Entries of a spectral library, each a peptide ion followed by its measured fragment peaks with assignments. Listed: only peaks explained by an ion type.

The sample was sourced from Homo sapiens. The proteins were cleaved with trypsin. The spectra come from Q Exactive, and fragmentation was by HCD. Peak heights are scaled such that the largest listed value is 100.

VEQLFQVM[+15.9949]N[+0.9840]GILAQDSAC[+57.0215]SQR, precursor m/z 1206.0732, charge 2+
101.071 43 Q immonium
120.081 21 F immonium
175.119 26 y1
201.123 11 a2
214.154 13 internal QL-CO
228.134 7 internal QV
229.117 28 b2
233.164 6 internal LF-CO
240.098 11 internal EQ-H2O
242.149 20 internal QL
258.108 21 internal EQ
261.158 8 internal LF
276.134 27 internal FQ
303.174 11 y2
353.181 16 internal EQL-H2O
357.176 100 b3
371.193 12 internal EQL
389.218 29 internal QLF
390.210 27 y3
442.268 11 a4
470.260 36 b4
488.286 8 internal LFQV
517.273 6 internal QLFQ
518.261 7 internal EQLF
550.240 22 y4
589.336 11 a5
599.319 12 b5-H2O
617.329 22 b5
621.275 17 y5
708.307 55 y6
727.373 7 b6-H2O
728.363 8 b6-NH3
745.389 21 b6
823.329 30 y7
827.428 7 b7-NH3
844.455 15 b7
934.372 8 y8-NH3
951.390 40 y8
1022.429 68 y9
1135.513 61 y10
1248.593 12 y11
1305.612 38 y12
1403.604 6 y13-NH3
1420.651 30 y13
1503.688 24 y14-CH4SO
1567.687 17 y14
1666.721 9 y15
Reliability: 0.99